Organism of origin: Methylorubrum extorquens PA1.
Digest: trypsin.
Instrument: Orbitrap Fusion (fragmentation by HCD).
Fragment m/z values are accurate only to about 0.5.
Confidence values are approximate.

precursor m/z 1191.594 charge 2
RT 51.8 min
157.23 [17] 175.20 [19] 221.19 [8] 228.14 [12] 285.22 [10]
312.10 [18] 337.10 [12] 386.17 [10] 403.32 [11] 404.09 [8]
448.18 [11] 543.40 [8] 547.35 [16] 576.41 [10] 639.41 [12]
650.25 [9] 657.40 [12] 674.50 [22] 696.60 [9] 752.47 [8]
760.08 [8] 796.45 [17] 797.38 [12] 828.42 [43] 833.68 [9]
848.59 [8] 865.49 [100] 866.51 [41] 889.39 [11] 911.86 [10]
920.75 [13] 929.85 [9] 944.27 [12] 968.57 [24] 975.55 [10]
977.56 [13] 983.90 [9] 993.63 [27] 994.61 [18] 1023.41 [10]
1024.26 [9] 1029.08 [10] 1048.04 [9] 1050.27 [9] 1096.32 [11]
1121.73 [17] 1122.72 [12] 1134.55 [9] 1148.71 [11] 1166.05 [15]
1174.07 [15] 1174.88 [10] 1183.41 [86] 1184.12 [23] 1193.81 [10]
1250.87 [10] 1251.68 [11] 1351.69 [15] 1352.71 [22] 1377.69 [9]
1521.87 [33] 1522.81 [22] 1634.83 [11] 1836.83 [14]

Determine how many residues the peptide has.
21 residues long.

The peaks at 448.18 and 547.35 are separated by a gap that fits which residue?
A residue mass of 99.07, that of valine (V), matches the observed gap of 99.17.

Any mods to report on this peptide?
No.

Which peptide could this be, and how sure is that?
YGVQVNSLGLTEQQPENNVHR - secure, 99%

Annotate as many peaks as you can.
157.23 (y1-H2O); 175.20 (y1); 221.19 (b2); 312.10 (y2); 448.18 (b4); 547.35 (b5); 639.41 (y5); 752.47 (y13-H2O++); 865.49 (y7); 866.51 (y7 M+1); 975.55 (y8-H2O); 993.63 (y8); 994.61 (y8 M+1); 1121.73 (y9); 1122.72 (y9 M+1); 1351.69 (y11); 1521.87 (y13); 1522.81 (y13 M+1); 1634.83 (y14)

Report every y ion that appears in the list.
y1, y2, y5, y7, y8, y9, y11, y13 and y14.

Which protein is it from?
Protein meaA (KEC54_01200, A0AAX3WFR7), residues 264 to 284.